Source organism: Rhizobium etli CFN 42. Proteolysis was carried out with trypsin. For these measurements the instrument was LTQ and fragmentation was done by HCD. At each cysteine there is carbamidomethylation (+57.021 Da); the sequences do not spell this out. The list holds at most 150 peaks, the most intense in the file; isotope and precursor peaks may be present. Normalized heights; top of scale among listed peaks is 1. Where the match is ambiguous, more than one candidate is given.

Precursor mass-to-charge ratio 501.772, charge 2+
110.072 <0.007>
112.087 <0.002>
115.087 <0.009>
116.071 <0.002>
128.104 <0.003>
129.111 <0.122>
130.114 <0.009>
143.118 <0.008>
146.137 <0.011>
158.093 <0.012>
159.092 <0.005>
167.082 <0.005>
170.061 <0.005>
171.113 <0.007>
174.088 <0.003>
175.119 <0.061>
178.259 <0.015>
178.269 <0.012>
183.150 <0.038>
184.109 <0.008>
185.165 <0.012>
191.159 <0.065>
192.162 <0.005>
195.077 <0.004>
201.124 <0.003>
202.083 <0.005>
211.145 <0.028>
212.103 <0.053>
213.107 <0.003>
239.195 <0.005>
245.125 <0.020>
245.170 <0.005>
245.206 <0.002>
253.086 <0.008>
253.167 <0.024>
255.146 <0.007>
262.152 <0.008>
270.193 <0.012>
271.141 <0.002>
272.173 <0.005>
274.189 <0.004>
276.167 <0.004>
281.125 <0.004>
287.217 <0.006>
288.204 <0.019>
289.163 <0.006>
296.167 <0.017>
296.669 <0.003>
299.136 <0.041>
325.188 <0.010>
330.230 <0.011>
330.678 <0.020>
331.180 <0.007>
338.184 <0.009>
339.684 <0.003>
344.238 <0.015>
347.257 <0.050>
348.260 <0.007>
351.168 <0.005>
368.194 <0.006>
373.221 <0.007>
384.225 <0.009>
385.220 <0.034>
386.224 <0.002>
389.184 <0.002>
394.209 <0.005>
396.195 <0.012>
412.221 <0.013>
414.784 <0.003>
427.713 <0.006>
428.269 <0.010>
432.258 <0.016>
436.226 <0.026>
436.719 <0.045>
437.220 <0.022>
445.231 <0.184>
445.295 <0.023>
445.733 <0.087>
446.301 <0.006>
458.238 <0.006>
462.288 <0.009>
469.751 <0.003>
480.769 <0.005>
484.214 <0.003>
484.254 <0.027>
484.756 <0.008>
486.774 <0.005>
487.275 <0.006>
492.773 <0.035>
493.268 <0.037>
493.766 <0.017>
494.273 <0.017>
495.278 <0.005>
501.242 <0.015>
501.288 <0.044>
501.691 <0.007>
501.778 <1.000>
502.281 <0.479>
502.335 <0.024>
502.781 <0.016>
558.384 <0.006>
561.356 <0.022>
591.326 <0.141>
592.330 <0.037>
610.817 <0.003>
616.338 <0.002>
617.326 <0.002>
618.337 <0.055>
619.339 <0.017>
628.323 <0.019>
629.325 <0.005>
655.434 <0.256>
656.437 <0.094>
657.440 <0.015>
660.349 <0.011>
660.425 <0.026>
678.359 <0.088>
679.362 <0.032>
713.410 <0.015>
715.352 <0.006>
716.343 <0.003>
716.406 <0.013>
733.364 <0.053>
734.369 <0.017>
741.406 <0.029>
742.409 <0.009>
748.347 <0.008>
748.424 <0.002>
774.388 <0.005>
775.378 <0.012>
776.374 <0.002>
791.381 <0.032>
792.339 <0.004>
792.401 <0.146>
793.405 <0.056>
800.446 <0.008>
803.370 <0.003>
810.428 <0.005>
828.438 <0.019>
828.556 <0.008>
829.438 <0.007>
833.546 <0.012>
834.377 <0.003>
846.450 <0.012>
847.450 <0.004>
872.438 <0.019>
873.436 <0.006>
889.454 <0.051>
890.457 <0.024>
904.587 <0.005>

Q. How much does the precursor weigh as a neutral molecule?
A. With 1.00728 as the proton mass, (m/z − 1.00728) × 2 = 1001.529 Da.

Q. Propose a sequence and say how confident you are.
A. {"LPNSPGVYR": "99%"}

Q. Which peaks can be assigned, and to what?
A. y8^2 at 445.231; y7 at 792.401; y5 at 591.326; y6 at 678.359; y8^2 M+1 at 445.733; y1 at 175.119; y7 M+1 at 793.405; internal-PN at 212.103; y8 at 889.454; y8-17^2 at 436.719; internal-PNS at 299.136; a2 at 183.150; y5 M+1 at 592.330; prec-18^2 at 492.773; y6 M+1 at 679.362; b2 at 211.145; y8-18^2 at 436.226; y8 M+1 at 890.457; y8-17^2 M+1 at 437.220; y6-18^2 at 330.678; y5^2 at 296.167; b4 at 412.221; y1-17 at 158.093; y7-17 at 775.378; y6-18 at 660.349; b3 at 325.188; a4 at 384.225; y2 at 338.184; internal-PN-28 at 184.109; y6-18^2 M+1 at 331.180; y7-18 at 774.388; internal-NS at 202.083; b4-18 at 394.209; internal-PNS-18 at 281.125; internal-NS-28 at 174.088; internal-PN M+1 at 213.107; y6^2 at 339.684; y5^2 M+1 at 296.669; imm R-17 at 112.087; y7-17 M+1 at 776.374
Looks chimeric with: LRDWGISR (2+, m/z 501.78): y2 at 262.152; b2 at 270.193; b3 at 385.220; y4 at 432.258; y5 at 618.337; b5 at 628.323; y6 at 733.364; b6 at 741.406; b7 at 828.438